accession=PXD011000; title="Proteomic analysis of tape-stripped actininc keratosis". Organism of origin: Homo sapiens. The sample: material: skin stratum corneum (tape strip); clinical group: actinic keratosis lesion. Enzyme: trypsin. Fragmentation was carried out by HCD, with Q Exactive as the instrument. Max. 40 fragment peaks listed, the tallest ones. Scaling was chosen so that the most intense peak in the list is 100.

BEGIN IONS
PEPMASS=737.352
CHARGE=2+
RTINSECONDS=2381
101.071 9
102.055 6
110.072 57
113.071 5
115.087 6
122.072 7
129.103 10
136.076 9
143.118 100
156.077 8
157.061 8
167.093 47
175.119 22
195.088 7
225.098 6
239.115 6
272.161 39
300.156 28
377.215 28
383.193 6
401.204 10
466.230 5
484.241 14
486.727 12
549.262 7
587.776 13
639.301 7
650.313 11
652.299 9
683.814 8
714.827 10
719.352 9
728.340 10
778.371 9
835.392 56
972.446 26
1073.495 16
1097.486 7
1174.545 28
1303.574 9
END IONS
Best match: (+57.02)-LETTHGQTGDTTR, 85%
PTMs: carbamidomethylation on the N-terminus; Monoisotopic mass: 1472.6855 Da; Intensity explained: 87%; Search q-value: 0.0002; Protein: Filaggrin-2 (FLG2, Q5D862); Position in protein: 2294-2306; Species: Homo sapiens; Order taken from the database: G9-D10
Marked peaks: 143.12: a(1) | 110.07: immonium H | 835.39: y(8) | 167.09: internal HG-CO | 272.16: a(2) | 300.16: b(2) | 1174.55: y(11) | 377.22: y(3) | 972.45: y(9) | 175.12: y(1) | 1073.50: y(10) | 484.24: b(4)-H2O | 587.78: y(11)++ | 486.73: y(9)++ | 650.31: y(6) | 401.20: b(3) | 728.34: p-H2O++ | 652.30: y(12)++ | 778.37: y(7) | 1303.57: y(12) | 101.07: immonium Q | 639.30: b(5) | 549.26: y(5) | 1097.49: b(10) | 195.09: internal HG | 102.06: immonium E | 383.19: b(3)-H2O | 239.12: internal TH